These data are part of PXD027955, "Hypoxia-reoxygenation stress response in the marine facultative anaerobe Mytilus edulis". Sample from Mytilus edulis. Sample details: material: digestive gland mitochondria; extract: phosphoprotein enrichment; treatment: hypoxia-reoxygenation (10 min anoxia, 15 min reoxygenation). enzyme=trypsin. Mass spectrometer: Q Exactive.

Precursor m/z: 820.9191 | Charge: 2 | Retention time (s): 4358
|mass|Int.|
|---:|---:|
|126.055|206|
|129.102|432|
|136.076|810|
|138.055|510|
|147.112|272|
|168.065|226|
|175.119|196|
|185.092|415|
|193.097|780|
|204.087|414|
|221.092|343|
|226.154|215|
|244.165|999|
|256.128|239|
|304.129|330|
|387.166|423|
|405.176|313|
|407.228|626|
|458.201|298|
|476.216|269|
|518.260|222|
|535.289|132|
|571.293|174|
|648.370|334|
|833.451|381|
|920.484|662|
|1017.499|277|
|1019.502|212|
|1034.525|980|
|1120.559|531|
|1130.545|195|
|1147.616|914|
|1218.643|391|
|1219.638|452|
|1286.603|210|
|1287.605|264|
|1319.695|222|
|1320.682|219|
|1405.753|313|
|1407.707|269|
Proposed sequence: GYTTALNSGQLQYPK (prob. 99%)
Calculated mass: 1639.8206 Da; Protein match: Uncharacterized protein (MEDL_47722, A0A8S3TN38); Taxon: Mytilus edulis; Observed mass: 1639.824 Da; Stretches of unproven order: G1-Y2, G9-Q10
Fragment annotation:
ion	m/z
y1-H2O	129.102
imm. Y	136.076
y1	147.112
a2	193.097
b2	221.092
y2-H2O	226.154
y2	244.165
b3-H2O	304.129
b4-H2O	405.176
y3	407.228
b5-H2O	476.216
y4-NH3	518.260
y4	535.289
y5	648.370
y7	833.451
y8	920.484
y9-NH3	1017.499
y9	1034.525
y10	1147.616
y11	1218.643
y11 iso1	1219.638
y12	1319.695